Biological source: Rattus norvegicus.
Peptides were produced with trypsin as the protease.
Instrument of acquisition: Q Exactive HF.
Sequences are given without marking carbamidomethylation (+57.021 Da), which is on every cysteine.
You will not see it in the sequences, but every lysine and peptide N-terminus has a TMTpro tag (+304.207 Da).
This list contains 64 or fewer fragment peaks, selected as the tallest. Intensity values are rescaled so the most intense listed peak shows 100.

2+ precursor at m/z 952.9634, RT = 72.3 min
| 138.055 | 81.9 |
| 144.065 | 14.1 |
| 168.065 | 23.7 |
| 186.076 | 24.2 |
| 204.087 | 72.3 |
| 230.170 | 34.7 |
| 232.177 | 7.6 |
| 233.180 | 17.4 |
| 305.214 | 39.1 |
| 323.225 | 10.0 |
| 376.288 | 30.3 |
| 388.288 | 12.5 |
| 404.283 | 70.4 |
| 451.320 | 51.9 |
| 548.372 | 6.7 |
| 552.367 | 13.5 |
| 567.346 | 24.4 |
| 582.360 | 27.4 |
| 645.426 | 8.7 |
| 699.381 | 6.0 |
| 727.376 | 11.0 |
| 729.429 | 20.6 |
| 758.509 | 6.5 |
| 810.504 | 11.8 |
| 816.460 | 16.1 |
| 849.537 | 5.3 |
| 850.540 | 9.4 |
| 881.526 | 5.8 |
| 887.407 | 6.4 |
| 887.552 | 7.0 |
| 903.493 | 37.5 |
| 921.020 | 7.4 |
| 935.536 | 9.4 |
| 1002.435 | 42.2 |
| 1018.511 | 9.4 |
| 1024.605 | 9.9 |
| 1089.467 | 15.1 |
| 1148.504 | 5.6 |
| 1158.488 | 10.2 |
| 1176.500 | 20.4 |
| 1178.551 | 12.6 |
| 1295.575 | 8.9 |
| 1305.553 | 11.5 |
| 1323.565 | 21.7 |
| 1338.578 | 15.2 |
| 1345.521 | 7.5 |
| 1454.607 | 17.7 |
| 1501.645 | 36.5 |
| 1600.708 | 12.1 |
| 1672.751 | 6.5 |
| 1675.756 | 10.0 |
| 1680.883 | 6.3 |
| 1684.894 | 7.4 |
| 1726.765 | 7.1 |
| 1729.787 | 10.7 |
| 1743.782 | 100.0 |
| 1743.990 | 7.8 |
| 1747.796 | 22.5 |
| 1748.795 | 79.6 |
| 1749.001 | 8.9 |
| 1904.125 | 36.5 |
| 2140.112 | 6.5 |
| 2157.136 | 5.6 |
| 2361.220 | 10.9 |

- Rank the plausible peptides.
  - VYCCDSSFMK (99%)

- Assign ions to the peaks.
  451.32: y1 | 582.36: y2 | 729.43: y3 | 816.46: y4 | 903.49: y5 | 1018.51: y6 | 1178.55: y7 | 1338.58: y8 | 1501.65: y9 | 404.28: b1 | 567.35: b2 | 727.38: b3 | 887.41: b4 | 1002.44: b5 | 1089.47: b6 | 1176.50: b7 | 1323.57: b8 | 1454.61: b9 | 1158.49: b7-H2O | 1305.55: b8-H2O | 376.29: a1 | 699.38: a3 | 1148.50: a7 | 1295.58: a8 | 305.21: intact tag

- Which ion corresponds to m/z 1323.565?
  m/z 1323.565 represents b8, namely the first 8 residues (VYCCDSSF), charge 1+.

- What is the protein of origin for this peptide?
  mitogen-activated protein kinase kinase kinase (Map3k5, A0A8I6AEL0), residues 230 to 239 (shared; other genes: 1).